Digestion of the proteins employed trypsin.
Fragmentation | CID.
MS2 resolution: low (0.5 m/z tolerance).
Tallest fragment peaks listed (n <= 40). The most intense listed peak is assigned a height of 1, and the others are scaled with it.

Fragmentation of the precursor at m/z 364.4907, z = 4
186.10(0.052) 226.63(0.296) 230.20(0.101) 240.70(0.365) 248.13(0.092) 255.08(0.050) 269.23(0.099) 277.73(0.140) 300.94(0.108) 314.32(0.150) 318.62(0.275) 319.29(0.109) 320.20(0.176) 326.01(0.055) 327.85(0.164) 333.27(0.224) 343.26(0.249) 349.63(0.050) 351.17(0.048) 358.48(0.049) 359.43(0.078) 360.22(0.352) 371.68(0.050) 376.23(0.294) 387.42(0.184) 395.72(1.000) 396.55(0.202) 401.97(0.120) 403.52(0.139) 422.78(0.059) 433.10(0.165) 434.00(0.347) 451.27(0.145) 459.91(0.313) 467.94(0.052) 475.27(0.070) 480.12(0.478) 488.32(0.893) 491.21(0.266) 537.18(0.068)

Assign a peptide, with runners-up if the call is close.
[TMT6plex]-IHGQGK[TMT6plex]K[TMT6plex], probability 0.98

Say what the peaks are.
240.70 → b2 2+
269.23 → b3 2+
333.27 → b4 2+
343.26 → b1
360.22 → p-H2O 4+
376.23 → y1
395.72 → y3 2+
459.91 → y4 2+
480.12 → b2
488.32 → y5 2+
537.18 → b3

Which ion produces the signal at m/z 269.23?
The ion at m/z 269.23 is b3 2+, corresponding to the first 3 residues (IHG), charge 2+.

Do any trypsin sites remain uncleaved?
missed=1; after K6.

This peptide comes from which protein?
VIP36-like protein (Lman2l, P59481), residues 116 to 122.

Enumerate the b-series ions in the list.
b1, b2, b3 and b4.